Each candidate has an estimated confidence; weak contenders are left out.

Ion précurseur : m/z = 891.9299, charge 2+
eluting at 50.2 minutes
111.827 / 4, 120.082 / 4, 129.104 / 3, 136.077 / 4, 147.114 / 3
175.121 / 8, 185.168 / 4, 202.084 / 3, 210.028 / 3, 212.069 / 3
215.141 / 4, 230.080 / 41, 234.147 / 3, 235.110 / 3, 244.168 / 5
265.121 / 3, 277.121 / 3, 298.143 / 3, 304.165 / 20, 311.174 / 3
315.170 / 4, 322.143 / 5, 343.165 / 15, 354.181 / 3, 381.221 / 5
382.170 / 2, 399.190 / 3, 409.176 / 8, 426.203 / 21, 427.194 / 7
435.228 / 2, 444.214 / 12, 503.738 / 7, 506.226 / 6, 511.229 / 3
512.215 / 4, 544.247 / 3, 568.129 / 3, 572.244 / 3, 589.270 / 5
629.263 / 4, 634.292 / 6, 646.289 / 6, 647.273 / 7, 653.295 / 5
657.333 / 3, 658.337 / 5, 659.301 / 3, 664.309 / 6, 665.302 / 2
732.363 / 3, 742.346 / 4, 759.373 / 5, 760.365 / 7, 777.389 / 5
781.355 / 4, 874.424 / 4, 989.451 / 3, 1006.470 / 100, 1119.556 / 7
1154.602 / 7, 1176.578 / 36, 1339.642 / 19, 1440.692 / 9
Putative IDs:
#1 DNLTYGLPQQFSDER (99%)
Modified residues: none
Chemical formula: C77H115N21O28
Mass error: +13.0 ppm
Backbone bonds with an ion: 11 of 14
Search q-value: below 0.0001
Ion assignments:
175.121  y1
304.165  y2
506.226  y4
653.295  y5
781.355  y6
1006.470  y8
503.738  y8 2+
1119.556  y9
1176.578  y10
1339.642  y11
1440.692  y12
230.080  b2
343.165  b3
444.214  b4
777.389  b7
989.451  y8-NH3
212.069  b2-H2O
426.203  b4-H2O
589.270  b5-H2O
646.289  b6-H2O
647.273  b6-NH3
759.373  b7-H2O
760.365  b7-NH3
202.084  a2
315.170  a3
215.141  internal LT
235.110  internal FS
265.121  internal TY
322.143  internal TYG
354.181  internal PQQ
435.228  internal LTYG
120.082  immonium F
136.077  immonium Y

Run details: Experimental condition: material: bacterial cells; medium: meat simulation medium; time: exponential growth phase. Enzyme used for proteolysis: trypsin. MS instrument: Q Exactive HF-X | fragmentation: HCD.